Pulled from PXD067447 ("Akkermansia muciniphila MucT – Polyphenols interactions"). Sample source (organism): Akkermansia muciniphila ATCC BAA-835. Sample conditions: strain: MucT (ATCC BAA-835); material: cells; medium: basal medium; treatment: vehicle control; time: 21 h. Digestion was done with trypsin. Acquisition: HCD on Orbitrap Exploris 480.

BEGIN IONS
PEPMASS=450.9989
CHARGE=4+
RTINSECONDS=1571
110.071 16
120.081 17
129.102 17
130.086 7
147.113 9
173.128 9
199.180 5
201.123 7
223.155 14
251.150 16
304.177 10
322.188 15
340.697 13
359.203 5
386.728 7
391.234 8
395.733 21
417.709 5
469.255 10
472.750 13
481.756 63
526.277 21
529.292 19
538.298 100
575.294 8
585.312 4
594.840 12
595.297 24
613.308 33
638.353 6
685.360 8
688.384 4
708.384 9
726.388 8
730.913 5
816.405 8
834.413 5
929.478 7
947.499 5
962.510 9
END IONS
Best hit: HIAFGSILGDDRKPFK (confidence 0.99)
Mods: none | Error: -1.0 ppm | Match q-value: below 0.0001 | Protein: Arginine--tRNA ligase (argS, B2UPU8) | Protein positions: 376-391 | Organism: Akkermansia muciniphila | Neutral mass: 1799.966 Da | Order taken from the database: H1-I2, G9-D10, D11-K13, P14-F15
Explained peaks: 110.071 Imm-H, 120.081 Imm-F, 129.102 y1-18, 130.086 y1-17, 147.113 y1, 173.128 internal SI-28, 201.123 internal SI, 223.155 a2, 251.150 b2, 304.177 b3-18, 322.188 b3, 359.203 y9^3+, 386.728 y6-18^2+, 391.234 y3, 395.733 y6^2+, 469.255 b4, 472.750 y8-18^2+, 481.756 y8^2+, 526.277 b5, 529.292 y9-18^2+, 538.298 y9^2+, 585.312 a6, 594.840 y10^2+, 595.297 b6-18, 613.308 b6, 638.353 y11^2+, 708.384 b7-18, 726.388 b7, 962.510 y8